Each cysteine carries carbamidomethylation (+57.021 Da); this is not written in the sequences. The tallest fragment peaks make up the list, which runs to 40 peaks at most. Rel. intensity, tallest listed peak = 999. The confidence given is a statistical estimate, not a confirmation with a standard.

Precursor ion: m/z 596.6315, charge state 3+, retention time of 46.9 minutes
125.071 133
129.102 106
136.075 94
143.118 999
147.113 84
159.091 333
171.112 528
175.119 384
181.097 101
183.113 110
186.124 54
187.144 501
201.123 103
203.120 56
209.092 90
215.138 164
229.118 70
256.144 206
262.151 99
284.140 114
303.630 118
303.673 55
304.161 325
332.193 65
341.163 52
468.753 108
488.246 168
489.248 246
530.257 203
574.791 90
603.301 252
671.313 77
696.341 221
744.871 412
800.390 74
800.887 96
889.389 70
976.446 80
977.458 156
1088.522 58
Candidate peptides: {"AVEPWGPDLHRPEER": 0.99}
Monoisotopic mass: 1786.8751 Da; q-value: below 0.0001; Source protein: Zinc finger protein 48 (ZNF48, Q96MX3); Taxon: Homo sapiens; Precursor neutral mass: 1786.873 Da; Order not fixed by the main ion series: A1-V2, P7-D8, L9-R11, P12-E13
Assigned peaks: 143.118 a2, 159.091 W immonium, 171.112 b2, 175.119 y1, 201.123 internal VE-CO, 229.118 internal VE, 256.144 internal PW-CO, 284.140 internal PW, 304.161 y2, 341.163 internal PWG, 468.753 y7++, 530.257 y4, 574.791 y9++, 603.301 y10++, 696.341 y11++, 744.871 y12++, 800.390 y13-H2O++, 800.887 y13-NH3++

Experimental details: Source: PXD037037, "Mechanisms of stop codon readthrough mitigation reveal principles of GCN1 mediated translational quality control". Organisms in this study: Caenorhabditis elegans and Homo sapiens. Protease for the digest: trypsin. Instrument: Q Exactive HF, HCD.